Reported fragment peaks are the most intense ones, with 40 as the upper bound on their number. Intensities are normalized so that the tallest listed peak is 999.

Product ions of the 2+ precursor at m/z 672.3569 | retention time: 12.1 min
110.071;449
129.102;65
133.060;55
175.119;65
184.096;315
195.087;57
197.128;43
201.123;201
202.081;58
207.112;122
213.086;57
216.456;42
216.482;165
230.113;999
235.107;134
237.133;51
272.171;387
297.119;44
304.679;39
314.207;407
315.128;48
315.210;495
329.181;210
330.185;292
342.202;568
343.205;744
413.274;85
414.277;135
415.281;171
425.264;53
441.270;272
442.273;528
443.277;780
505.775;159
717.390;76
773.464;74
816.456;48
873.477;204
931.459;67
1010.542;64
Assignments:
imm H: 110.071
y7+: 873.477
y8++: 505.775
b2+: 235.107
a2+: 207.112
y5+: 717.390
y1+: 175.119
y8+: 1010.542
y6+: 816.456
Candidates, best first:
1. SFVHGVTVK(succ)NR (probable)
Mods: succinylation on K9; Precursor error: -0.1 ppm; Intensity explained: 15%; Bonds covered: 6 of 10; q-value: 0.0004; Neutral mass: 1342.699 Da; Residues whose order the peaks leave open: S1-F2, T7-N10

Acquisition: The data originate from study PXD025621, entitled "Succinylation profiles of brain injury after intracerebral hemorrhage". The analysed material came from Mus musculus. Recorded for this sample: strain: C57BL/6; material: brain tissue; treatment: sham (saline injection); time: 3 days after surgery; extract: succinyllysine-enriched peptides. Protein cleavage by trypsin. Acquisition details: instrument Q Exactive HF, fragmentation HCD.